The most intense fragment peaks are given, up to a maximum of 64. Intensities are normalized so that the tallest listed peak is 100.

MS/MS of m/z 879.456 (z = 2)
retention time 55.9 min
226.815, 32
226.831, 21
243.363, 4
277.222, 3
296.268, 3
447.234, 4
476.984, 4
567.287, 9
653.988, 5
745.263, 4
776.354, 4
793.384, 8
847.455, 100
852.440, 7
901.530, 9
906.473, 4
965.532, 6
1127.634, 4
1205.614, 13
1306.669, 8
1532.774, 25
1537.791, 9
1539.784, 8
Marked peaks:
567.287: y4
776.354: y6-NH3
793.384: y6
847.455: parent-CH4SO++
852.440: b5
901.530: b6-CH4SO
906.473: y7
965.532: b6
1127.634: b8-CH4SO
1205.614: y10
1306.669: y11
Sequence: [+304.2071]-M[+15.9949]TGEILPEYQTR (90%)
Modified residues: a TMTpro tag on the N-terminus and oxidation on M1; Monoisotopic mass: 1756.8990 Da; Intensity explained: 58%; Protein match: Transcriptional regulator, MarR family (Bd0646, Q6MQ39); Protein positions: 135-146; Species: Bdellovibrio bacteriovorus; Residues whose order the peaks leave open: G3-I5, P7-E8, Y9-R12

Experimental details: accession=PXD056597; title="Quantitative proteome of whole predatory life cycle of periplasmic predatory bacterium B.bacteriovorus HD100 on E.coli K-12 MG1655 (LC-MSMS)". Sample source (organism): Bdellovibrio bacteriovorus HD100. For digestion, trypsin was used. Instrument used: Orbitrap Fusion Lumos.